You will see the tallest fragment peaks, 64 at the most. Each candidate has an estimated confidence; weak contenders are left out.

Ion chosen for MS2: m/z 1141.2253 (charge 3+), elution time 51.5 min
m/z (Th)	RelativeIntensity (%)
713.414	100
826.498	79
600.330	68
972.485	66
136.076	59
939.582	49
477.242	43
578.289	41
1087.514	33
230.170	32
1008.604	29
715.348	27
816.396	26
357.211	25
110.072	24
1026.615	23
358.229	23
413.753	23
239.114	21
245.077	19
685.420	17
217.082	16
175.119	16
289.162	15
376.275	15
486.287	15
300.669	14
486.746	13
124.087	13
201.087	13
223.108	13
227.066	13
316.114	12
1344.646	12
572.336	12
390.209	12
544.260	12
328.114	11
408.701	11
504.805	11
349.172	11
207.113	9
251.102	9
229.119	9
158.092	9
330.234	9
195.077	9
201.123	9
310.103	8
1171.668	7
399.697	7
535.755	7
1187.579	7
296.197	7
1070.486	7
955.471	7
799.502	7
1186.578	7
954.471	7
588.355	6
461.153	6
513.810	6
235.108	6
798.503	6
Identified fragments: 175.119 [y(1) +R]; 289.162 [y(3) +GG]; 390.209 [y(4) +T]; 477.242 [y(5) +S]; 578.289 [y(6) +T]; 715.348 [y(7) +H]; 816.396 [y(8) +T]; 408.701 [y(8)^2]; 972.485 [y(10) +GV]; 486.746 [y(10)^2]; 1087.514 [y(11) +N[Deamidated]]; 544.260 [y(11)^2]; 1186.578 [y(12) +V]; 1344.646 [y(14) +GT]; 358.229 [b(1) +[TMT6plex]-Q]; 486.287 [b(2) +Q]; 600.330 [b(3) +N]; 713.414 [b(4) +L]; 826.498 [b(5) +I]; 939.582 [b(6) +L]; 1026.615 [b(7) +S]; 158.092 [y(1)-17]; 349.172 [y(7)-18^2]; 399.697 [y(8)-18^2]; 954.471 [y(10)-18]; 1070.486 [y(11)-17]; 1008.604 [b(7)-18]; 1171.668 [b(8)-18]; 330.234 [a(1)]; 572.336 [a(3)]; 685.420 [a(4)]; 798.503 [a(5)]; 201.087 [internal AE]; 201.123 [internal LS]; 207.113 [internal YA-28]; 217.082 [internal TD]; 223.108 [internal SY-28]; 227.066 [internal ED-18]; 229.119 [internal VE]; 235.108 [internal YA]; 239.114 [internal TH]; 245.077 [internal ED]; 251.102 [internal SY]; 316.114 [internal AED]; 461.153 [internal DETD]; 110.072 [imm(H)]; 136.076 [imm(Y)]; 230.170 [whole tag]; 799.502 [a(5) M+1]; 955.471 [y(10)-18 M+1]; 1187.579 [y(12) M+1]
ID: [TMT6plex]-QQNLILSYAEDETDVEGTVN[Deamidated]GVTHTSTGGR
Confidence: 0.99
Modified residues: a TMT 6/10/11-plex tag on the N-terminus and deamidation on N20; Formula: C140[13C]4H230N39[15N]O56; Theoretical neutral mass: 3420.6484 Da; Precursor error: +1.7 ppm; Share of listed intensity explained: 88%; Bonds covered: 18 of 29; Species: Mus musculus; Measured neutral mass: 3420.654 Da; Residues whose order the peaks leave open: Y8-E16, G17-T18, G21-V22

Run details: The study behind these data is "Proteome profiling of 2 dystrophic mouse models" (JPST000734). The sample was prepared from Mus musculus. The sample: strain: C57BL/6 background; material: tibialis anterior muscle; health: mixed: healthy and Duchenne muscular dystrophy models; time: 16 weeks of age; multiplexed genotypes: wild type, mdx, mdx52 (3 mice each); fraction: IEF fraction 14. Digested with trypsin. MS instrument: Q Exactive | fragmentation: HCD.